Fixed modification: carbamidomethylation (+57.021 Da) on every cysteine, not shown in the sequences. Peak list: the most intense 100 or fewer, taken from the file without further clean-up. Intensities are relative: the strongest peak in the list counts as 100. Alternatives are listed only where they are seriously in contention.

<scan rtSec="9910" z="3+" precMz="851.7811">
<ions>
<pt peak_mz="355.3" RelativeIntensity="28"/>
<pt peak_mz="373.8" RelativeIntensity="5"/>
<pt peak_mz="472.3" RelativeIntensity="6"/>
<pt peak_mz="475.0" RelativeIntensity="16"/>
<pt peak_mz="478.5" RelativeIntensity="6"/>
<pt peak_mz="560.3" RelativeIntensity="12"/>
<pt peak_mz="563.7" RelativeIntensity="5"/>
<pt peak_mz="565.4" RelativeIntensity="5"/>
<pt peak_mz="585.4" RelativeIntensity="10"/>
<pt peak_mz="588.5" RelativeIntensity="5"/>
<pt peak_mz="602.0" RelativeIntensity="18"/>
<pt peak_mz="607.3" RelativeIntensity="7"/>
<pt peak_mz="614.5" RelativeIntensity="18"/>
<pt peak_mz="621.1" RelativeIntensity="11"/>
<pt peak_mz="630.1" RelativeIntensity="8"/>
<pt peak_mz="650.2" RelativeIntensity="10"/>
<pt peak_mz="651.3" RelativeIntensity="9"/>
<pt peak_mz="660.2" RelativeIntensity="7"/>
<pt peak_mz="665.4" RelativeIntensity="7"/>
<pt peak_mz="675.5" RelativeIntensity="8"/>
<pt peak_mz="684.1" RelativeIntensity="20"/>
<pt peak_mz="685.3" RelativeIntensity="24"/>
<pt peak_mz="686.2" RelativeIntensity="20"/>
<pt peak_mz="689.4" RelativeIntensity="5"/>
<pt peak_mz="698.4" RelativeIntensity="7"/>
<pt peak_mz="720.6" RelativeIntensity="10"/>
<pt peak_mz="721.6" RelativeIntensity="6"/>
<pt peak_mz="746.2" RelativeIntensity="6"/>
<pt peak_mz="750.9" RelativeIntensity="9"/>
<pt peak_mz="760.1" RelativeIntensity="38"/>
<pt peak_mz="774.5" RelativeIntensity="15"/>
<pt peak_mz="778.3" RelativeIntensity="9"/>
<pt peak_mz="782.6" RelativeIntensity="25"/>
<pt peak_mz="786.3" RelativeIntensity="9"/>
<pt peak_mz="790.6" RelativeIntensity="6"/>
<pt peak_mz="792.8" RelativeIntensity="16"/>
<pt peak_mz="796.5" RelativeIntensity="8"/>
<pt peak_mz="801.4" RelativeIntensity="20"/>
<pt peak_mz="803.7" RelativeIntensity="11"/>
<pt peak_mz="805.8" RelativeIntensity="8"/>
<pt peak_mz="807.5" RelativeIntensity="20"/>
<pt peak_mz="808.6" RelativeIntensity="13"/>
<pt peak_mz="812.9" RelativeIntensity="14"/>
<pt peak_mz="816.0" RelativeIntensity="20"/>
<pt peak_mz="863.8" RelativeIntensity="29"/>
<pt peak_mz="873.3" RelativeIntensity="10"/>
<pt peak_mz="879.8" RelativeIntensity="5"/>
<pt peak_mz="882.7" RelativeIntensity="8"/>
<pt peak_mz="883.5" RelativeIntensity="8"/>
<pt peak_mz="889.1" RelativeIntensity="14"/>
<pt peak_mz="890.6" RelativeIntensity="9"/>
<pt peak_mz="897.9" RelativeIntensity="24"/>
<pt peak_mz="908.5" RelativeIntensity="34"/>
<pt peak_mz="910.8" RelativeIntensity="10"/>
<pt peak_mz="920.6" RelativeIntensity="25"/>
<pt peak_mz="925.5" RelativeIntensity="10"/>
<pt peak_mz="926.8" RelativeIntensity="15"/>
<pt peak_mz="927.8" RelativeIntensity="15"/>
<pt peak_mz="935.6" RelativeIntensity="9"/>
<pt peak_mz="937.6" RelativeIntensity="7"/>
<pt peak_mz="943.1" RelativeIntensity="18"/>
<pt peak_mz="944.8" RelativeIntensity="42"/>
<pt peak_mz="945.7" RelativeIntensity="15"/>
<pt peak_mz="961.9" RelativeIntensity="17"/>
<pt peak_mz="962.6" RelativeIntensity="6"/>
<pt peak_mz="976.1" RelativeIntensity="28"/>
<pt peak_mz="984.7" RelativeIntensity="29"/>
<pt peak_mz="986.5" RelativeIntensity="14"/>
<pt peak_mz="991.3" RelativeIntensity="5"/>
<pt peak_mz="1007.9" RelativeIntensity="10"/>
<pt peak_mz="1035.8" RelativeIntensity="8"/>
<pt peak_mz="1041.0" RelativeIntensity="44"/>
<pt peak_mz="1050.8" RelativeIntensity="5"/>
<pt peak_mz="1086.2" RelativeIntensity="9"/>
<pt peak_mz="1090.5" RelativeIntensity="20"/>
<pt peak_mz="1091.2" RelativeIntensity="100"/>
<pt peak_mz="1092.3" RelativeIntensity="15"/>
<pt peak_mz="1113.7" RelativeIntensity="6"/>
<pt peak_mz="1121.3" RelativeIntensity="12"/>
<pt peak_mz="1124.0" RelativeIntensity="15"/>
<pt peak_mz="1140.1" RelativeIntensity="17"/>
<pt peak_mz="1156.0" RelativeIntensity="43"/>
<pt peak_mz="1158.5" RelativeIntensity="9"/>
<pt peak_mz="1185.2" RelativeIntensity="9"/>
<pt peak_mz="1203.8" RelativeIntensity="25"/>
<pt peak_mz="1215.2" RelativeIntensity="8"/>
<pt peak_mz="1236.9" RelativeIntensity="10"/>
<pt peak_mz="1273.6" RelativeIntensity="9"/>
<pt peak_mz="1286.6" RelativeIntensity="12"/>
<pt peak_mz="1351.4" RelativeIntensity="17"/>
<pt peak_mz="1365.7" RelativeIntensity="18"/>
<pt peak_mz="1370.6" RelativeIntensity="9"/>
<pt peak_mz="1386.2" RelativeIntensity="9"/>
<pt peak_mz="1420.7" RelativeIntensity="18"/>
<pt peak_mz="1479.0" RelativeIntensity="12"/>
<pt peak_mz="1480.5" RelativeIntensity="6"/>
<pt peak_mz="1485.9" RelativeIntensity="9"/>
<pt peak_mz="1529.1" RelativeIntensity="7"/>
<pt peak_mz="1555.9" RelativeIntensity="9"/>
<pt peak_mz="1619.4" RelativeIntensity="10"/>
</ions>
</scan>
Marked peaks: 472.3 y4; 805.8 y13 2+; 897.9 y15 2+ +LA; 961.9 y16 2+ +E; 1035.8 y17 2+ +F; 760.1 b6; 873.3 b7 +L; 935.6 b15 2+; 1091.2 b18 2+ +VLV; 796.5 y13-H2O 2+; 976.1 b16-H2O 2+; 585.4 y5 or b10-H2O 2+; 684.1 y11 2+ or y6; 1156.0 y19 2+ or b19 2+
Call: LEQLFELADQYQYQ(+0.98)VVLVEPK
P(correct): 0.45
Other possibilities: LEQLFELADQYQ(+0.98)YQVVLVEPK (prob. 0.20); LEQLFELADQYQYQVVLVEPK via the M+1 peak (prob. 0.20); LEQLFELADQ(+0.98)YQYQVVLVEPK (prob. 0.15)
Source protein: 2',3'-cyclic-nucleotide 3'-phosphodiesterase (CNP, P06623) | Position in protein: 110-130 | Protein's organism: Bos taurus

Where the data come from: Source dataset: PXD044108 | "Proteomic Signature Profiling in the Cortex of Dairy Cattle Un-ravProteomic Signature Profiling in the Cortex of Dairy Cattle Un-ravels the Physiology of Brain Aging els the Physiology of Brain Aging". This sample is of Bos taurus origin. The proteins had been digested by trypsin. MS2 spectra: CID, acquired on LTQ Orbitrap. Fragment m/z values are accurate only to about 0.5.